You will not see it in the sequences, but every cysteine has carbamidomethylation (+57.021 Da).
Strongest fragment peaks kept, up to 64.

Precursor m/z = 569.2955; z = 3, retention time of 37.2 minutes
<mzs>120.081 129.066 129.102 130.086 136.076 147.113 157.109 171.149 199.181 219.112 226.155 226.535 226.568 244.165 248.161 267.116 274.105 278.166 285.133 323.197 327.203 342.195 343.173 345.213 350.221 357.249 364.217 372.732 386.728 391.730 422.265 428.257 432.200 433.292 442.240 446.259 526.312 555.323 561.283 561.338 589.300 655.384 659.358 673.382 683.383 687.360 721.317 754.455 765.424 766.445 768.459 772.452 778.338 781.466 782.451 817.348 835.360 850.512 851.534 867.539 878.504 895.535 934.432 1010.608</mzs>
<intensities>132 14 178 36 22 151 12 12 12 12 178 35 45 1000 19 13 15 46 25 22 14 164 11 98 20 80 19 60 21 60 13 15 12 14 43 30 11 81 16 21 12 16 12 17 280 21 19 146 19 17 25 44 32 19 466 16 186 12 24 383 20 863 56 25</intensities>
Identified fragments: 835.360 -> y8, 129.102 -> y1-H2O, 147.113 -> y1, 120.081 -> imm(F), 345.213 -> y3, 934.432 -> y9, 772.452 -> b6, 130.086 -> y1-NH3, 778.338 -> y7, 446.259 -> y4, 386.728 -> b6^2+, 248.161 -> y2, 721.317 -> y6, 673.382 -> b5, 561.283 -> y5, 817.348 -> y8-H2O, 327.203 -> y3-H2O, 526.312 -> b4
Peptide call: IKHFFVVGGCDTPTK (almost certain)
Mass error: -0.6 ppm
Share of listed intensity explained: 20%
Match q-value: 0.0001
Protein's organism: Fervidobacterium pennivorans
Neutral mass: 1704.865 Da
Residues whose order the peaks leave open: I1-F4
Further peaks fit a co-eluting peptide: RGEVIQVLPK/2 at m/z 569.85, with 244.165 -> y2, 343.173 -> b3, 357.249 -> y3, 442.240 -> b4, 555.323 -> b5, 683.383 -> b6, 782.451 -> b7, 895.535 -> b8

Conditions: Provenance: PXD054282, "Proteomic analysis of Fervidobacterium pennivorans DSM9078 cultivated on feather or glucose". The sample was taken from Fervidobacterium pennivorans DSM 9078. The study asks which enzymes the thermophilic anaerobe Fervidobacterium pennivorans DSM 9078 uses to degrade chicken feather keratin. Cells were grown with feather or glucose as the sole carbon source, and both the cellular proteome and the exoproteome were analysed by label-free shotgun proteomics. Conditions of this sample: strain: DSM 9078; genome: CP003260. The peptides come from proteins digested with trypsin. Instrument: Orbitrap Exploris 480.